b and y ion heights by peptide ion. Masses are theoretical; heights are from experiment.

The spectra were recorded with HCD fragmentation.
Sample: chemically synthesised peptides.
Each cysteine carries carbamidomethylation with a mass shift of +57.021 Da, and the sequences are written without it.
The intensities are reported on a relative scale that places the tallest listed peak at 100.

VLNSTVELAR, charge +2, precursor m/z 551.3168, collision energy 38
175.119 24 y1
213.160 35 b2
246.156 8 y2
294.179 2 y5^2
327.203 6 b3
359.240 22 y3
414.235 1 b4
488.283 28 y4
587.351 35 y5
688.399 30 y6
775.431 43 y7
889.474 100 y8
1002.558 11 y9

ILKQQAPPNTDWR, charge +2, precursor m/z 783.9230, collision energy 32
175.119 13 y1
227.175 5 b2
361.198 52 y2
443.214 6 y7^2
483.329 13 b4
670.839 19 y11^2
682.425 13 b6
788.369 12 y6
885.421 100 y7
956.458 30 y8
1084.517 20 y9
1212.576 23 y10

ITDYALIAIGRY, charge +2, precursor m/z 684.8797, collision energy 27
182.081 3 y1
215.139 25 b2
330.166 27 b3
338.182 4 y2
395.204 41 y3
493.229 8 b4
508.288 35 y4
564.266 41 b5
579.325 100 y5
594.343 3 b11^2
677.350 29 b6
692.409 82 y6
790.435 7 b7
805.493 67 y7
861.472 7 b8
876.530 50 y8
974.556 2 b9
1039.594 19 y9
1154.620 43 y10
1187.678 1 b11
1255.668 17 y11

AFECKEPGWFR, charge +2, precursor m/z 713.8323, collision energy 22
540.258 50 y8^2
604.779 50 y9^2
662.341 100 y5
765.324 50 b6
791.383 50 y6

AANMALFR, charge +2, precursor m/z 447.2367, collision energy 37
143.081 41 b2
175.119 54 y1
257.124 28 b3
322.187 31 y2
388.165 3 b4
435.271 62 y3
506.309 100 y4
637.349 52 y5
751.392 63 y6
822.429 9 y7

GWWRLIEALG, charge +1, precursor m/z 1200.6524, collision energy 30
244.108 13 b2
430.187 5 b3
586.288 56 b4
699.373 16 b5
771.472 12 y7
812.457 12 b6
941.499 100 b7
957.552 9 y8
1012.536 19 b8
1125.620 40 b9
1143.631 11 y9

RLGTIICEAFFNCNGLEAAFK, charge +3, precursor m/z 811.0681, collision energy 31
147.113 27 y1
294.181 39 y2
365.218 20 y3
407.734 7 b7^2
436.255 28 y4
472.255 19 b8^2
507.774 10 b9^2
541.346 43 b5
565.298 29 y5
654.430 63 b6
678.382 9 y6
735.404 34 y7
814.460 20 b7
849.446 31 y8
877.411 8 b15^2
943.503 52 b8
1009.477 31 y9
1014.540 100 b9
1123.520 52 y10
1161.609 82 b10
1270.589 30 y11
1308.677 14 b11
1417.657 7 y12
1422.720 8 b12

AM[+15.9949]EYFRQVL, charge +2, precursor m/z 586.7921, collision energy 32
132.102 8 y1
219.080 32 b2
231.170 4 y2
348.122 16 b3
407.681 3 b6^2
471.711 9 b7^2
511.186 2 b4
515.330 15 y4
551.273 1 y8^2
662.398 36 y5
814.355 8 b6
825.462 48 y6
942.414 16 b7
954.504 100 y7
1041.482 3 b8

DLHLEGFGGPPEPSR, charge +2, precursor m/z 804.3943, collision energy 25
175.119 4 y1
359.204 29 y3
366.177 76 b3
479.261 32 b4
488.246 1 y4
585.299 4 y5
608.304 39 b5
665.325 15 b6
682.352 28 y6
690.339 100 y13^2
739.373 17 y7
746.881 27 y14^2
796.395 45 y8
812.394 19 b7
869.415 9 b8
926.437 19 b9
943.463 13 y9
1000.485 61 y10
1023.489 2 b10
1129.527 67 y11
1242.611 56 y12
1249.585 21 b12
1379.670 3 y13
1433.670 2 b14

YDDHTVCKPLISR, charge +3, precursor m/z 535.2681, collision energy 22
175.119 1 y1
262.151 3 y2
279.098 8 b2
293.190 64 y5^2
357.237 7 y6^2
375.235 10 y3
394.124 4 b3
437.252 7 y7^2
446.169 2 b7^2
486.787 8 y8^2
488.319 7 y4
510.216 44 b8^2
531.183 6 b4
537.310 17 y9^2
558.743 7 b9^2
585.372 100 y5
605.840 15 y10^2
615.285 7 b10^2
632.231 5 b5
663.353 33 y11^2
671.827 3 b11^2
713.467 2 y6
720.867 28 y12^2
731.299 12 b6
891.330 31 b7
1019.425 17 b8

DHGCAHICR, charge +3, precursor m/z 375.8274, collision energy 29
175.119 67 y1
253.093 47 b2
293.150 35 y4^2
328.668 8 y5^2
335.150 57 y2
408.684 8 y6^2
437.195 65 y7^2
448.234 100 y3
470.145 13 b4
541.182 6 b5
585.293 35 y4
656.330 32 y5
678.241 4 b6

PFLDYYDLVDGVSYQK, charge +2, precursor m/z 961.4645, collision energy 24
147.113 16 y1
245.128 100 b2
275.171 19 y2
358.213 47 b3
438.235 25 y3
473.239 94 b4
525.267 96 y4
624.335 9 y5
636.303 59 b5
681.357 68 y6
796.384 87 y7
799.366 40 b6
839.404 3 y14^2
895.452 59 y8
912.938 4 y15^2
914.393 46 b7
1008.536 47 y9
1027.477 33 b8
1123.563 83 y10
1126.546 36 b9
1241.573 29 b10
1286.626 83 y11
1298.594 8 b11
1397.662 19 b12
1449.690 35 y12
1484.694 3 b13
1564.717 34 y13
1677.801 21 y14

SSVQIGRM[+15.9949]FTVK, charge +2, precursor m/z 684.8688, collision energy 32
147.113 100 y1
175.071 28 b2
246.181 53 y2
274.140 19 b3
347.229 17 y3
364.706 3 b7^2
402.198 43 b4
438.224 9 b8^2
494.297 8 y4
511.758 4 b9^2
515.282 11 b5
548.303 20 y9^2
562.282 9 b10^2
597.837 22 y10^2
641.353 11 y11^2
728.405 11 b7
854.455 41 y7
875.440 10 b8
967.539 28 y8
1022.509 16 b9
1095.598 29 y9
1123.556 37 b10
1222.625 32 b11